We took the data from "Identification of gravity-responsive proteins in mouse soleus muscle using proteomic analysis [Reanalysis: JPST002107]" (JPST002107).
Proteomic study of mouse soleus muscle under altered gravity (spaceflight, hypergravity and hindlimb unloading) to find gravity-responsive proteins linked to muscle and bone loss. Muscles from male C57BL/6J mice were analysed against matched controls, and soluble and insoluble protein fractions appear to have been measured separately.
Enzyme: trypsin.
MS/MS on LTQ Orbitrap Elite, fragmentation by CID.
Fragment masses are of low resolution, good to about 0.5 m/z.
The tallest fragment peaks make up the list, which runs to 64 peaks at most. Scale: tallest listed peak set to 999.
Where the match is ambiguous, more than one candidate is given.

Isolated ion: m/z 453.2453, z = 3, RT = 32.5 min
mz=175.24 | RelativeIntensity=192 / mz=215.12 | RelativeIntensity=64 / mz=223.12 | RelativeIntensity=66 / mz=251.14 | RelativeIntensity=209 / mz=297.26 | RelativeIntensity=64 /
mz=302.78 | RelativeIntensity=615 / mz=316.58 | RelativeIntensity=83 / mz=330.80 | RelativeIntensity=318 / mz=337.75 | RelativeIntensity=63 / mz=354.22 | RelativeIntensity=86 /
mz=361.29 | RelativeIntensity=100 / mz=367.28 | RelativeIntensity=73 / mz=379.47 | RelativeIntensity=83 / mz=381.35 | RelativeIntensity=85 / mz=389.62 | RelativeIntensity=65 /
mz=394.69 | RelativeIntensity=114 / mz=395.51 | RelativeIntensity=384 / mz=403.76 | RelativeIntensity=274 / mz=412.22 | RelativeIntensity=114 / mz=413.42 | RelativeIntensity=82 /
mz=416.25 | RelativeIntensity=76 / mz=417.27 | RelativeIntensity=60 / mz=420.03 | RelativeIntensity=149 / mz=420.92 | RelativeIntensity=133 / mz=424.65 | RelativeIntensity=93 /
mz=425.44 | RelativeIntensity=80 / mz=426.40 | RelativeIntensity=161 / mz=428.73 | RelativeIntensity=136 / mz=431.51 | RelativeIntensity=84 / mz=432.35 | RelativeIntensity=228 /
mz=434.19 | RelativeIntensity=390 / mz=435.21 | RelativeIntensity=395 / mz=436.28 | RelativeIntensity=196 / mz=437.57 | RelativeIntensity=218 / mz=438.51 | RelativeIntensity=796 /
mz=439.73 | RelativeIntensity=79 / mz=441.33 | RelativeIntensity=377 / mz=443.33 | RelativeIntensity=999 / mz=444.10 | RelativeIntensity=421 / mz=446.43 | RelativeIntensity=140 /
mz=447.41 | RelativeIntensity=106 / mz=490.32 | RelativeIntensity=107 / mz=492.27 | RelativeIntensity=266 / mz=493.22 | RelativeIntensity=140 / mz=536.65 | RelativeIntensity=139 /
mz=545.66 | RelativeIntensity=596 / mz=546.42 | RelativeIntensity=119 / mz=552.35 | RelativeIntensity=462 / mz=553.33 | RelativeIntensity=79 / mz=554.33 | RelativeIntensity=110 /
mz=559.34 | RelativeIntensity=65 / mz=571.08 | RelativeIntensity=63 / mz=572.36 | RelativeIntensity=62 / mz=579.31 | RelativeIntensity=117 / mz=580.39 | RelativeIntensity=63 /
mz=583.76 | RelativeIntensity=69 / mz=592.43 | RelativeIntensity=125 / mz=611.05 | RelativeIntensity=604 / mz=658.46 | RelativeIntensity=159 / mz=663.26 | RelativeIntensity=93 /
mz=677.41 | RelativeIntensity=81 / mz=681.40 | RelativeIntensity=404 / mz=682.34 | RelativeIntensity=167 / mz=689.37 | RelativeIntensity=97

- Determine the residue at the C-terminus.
  Residue: arginine (R).

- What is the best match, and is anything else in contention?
  HLQLK[Carbamidomethyl]ETFER, high, 90%

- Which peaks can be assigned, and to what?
  175.24 is y1, 223.12 is a2, 251.14 is b2, 361.29 is b3-18, 403.76 is b6(2+), 434.19 is y6(2+), 490.32 is y7(2+), 492.27 is b4, 552.35 is y4, 553.33 is y4+i, 554.33 is y8(2+), 592.43 is b9(2+), 611.05 is y9(2+), 677.41 is b5, 681.40 is y5, 682.34 is y5+i

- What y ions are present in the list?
  y1, y4, y5, y6, y7, y8 and y9.